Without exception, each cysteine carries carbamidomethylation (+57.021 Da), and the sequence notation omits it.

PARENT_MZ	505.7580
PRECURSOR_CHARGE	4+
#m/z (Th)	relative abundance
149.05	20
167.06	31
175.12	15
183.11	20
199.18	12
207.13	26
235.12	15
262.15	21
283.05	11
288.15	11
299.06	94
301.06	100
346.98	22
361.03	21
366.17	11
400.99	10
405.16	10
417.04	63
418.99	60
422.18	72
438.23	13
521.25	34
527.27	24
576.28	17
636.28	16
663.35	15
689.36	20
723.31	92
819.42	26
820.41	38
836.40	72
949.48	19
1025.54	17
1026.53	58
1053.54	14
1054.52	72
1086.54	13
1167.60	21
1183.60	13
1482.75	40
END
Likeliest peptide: QVLDHLMPHLLSDVCSR (confidence 99%)
Modified residues: only the fixed ones | Formula: C86H142N26O26S2 | Matched intensity: 57% | Backbone bonds with an ion: 10 of 16 | Residues the ladder does not order: Q1-M7
Ion assignments: {"175.12": "y(1)", "207.13": "internal PH-CO", "235.12": "internal PH", "262.15": "y(2)", "288.15": "b(5)-H2O++", "405.16": "y(3)-NH3", "422.18": "y(3)", "438.23": "b(4)-H2O", "521.25": "y(4)", "527.27": "b(9)-H2O++", "576.28": "b(5)-NH3", "636.28": "y(5)", "663.35": "internal PHLLSD", "689.36": "b(6)-NH3", "723.31": "y(6)", "819.42": "b(7)-H2O", "820.41": "b(7)-NH3", "836.40": "y(7)", "949.48": "y(8)", "1053.54": "b(9)-H2O", "1054.52": "b(9)-NH3", "1086.54": "y(9)", "1167.60": "b(10)-NH3", "1183.60": "y(10)", "1482.75": "b(13)-NH3"}

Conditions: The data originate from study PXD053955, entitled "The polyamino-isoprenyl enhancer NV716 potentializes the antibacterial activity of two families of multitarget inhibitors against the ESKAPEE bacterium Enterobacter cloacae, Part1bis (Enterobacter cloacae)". Derived from Enterobacter cloacae. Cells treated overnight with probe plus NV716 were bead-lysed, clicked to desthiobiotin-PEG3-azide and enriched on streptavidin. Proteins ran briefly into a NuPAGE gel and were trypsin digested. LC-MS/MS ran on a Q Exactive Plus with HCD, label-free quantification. Recorded for this sample: strain: ATCC 23355; material: cell lysate; extract: streptavidin enrichment of click-labelled proteins. Protein cleavage by trypsin. The instrument in this experiment was Q Exactive Plus. Fragments with a clear isotope pattern were recalculated as singly charged ions.